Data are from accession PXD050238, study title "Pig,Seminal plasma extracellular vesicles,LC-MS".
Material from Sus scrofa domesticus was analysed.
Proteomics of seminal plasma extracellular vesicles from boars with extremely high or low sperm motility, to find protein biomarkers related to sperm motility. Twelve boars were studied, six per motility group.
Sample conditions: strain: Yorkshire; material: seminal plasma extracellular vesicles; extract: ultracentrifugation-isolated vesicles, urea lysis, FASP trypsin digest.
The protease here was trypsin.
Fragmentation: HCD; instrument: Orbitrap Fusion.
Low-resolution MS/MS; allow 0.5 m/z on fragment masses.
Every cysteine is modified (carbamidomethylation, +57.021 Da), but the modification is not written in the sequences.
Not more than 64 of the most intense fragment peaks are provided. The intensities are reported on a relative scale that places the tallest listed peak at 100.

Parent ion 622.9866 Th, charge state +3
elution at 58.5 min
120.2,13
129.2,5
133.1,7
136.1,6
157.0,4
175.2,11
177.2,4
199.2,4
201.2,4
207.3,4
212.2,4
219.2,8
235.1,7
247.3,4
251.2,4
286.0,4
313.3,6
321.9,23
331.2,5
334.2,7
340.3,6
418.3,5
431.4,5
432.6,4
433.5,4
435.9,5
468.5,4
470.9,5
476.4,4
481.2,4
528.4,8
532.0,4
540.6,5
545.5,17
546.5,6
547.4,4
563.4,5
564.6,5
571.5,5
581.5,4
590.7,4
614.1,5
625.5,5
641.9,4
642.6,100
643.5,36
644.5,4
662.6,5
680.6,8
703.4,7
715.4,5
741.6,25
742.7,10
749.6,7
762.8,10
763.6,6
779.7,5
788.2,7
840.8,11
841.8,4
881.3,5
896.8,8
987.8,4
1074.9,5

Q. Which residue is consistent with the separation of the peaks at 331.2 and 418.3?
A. Delta = 87.1; match: serine (S) (residue mass 87.0).

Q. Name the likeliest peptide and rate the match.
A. SDQSYVISFVVPNQQR
Estimated confidence: 0.99

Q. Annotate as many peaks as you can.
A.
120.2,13 immonium F
129.2,5 unknown
133.1,7 unknown
136.1,6 unknown
157.0,4 unknown
175.2,11 y1 or a2
177.2,4 unknown
199.2,4 unknown
201.2,4 unknown
207.3,4 unknown
212.2,4 unknown
219.2,8 unknown
235.1,7 unknown
247.3,4 unknown
251.2,4 unknown
286.0,4 unknown
313.3,6 b3-H2O
321.9,23 y5^2+
331.2,5 b3
334.2,7 unknown
340.3,6 unknown
418.3,5 b4
431.4,5 y3
432.6,4 unknown
433.5,4 unknown
435.9,5 unknown
468.5,4 unknown
470.9,5 unknown
476.4,4 unknown
481.2,4 unknown
528.4,8 unknown
532.0,4 unknown
540.6,5 unknown
545.5,17 y4
546.5,6 y4 M+1
547.4,4 unknown
563.4,5 b5-H2O
564.6,5 unknown
571.5,5 unknown
581.5,4 b5
590.7,4 unknown
614.1,5 unknown
625.5,5 y5-NH3
641.9,4 unknown
642.6,100 y5
643.5,36 y5 M+1
644.5,4 unknown
662.6,5 unknown
680.6,8 b6
703.4,7 unknown
715.4,5 unknown
741.6,25 y6
742.7,10 y6 M+1
749.6,7 unknown
762.8,10 unknown
763.6,6 unknown
779.7,5 unknown
788.2,7 unknown
840.8,11 y7
841.8,4 y7 M+1
881.3,5 unknown
896.8,8 unknown
987.8,4 y8
1074.9,5 y9

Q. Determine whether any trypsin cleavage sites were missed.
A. Zero.